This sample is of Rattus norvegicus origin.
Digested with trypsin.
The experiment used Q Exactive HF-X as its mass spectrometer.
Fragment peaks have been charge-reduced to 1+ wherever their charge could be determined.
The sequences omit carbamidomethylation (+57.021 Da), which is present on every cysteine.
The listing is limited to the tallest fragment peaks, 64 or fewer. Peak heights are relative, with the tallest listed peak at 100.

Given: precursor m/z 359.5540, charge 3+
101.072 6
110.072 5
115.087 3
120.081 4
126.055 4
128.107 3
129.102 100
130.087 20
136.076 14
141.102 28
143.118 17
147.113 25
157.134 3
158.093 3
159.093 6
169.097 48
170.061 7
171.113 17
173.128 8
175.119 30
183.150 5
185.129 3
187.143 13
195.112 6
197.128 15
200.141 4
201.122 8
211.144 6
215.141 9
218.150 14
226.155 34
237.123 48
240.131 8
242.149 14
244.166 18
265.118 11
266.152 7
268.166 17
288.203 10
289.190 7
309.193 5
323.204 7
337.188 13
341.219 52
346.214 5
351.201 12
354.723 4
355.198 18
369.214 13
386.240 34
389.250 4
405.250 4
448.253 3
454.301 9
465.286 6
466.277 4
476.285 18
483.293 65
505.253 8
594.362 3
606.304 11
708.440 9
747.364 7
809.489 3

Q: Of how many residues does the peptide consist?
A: 11 amino acid residues.

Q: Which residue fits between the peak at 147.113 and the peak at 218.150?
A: gap=71.037; residue=alanine (A); residue mass=71.037

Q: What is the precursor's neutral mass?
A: (m/z − 1.00728) × 3 = 1075.640 Da.

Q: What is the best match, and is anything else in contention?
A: PAVTPKPPAAK - very high

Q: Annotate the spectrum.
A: y1-H2O 129.102; y1-NH3 130.087; a2 141.102; y1 147.113; b2 169.097; y2-H2O 200.141; y2-NH3 201.122; y2 218.150; y5++ 242.149; internal PPA 266.152; b3 268.166; y3 289.190; internal PPAA 337.188; a4 341.219; b7++ 346.214; b4-H2O 351.201; y7++ 354.723; b4 369.214; y4 386.240; y8++ 405.250; b5-H2O 448.253; y5 483.293; b6 594.362; y7 708.440; y8 809.489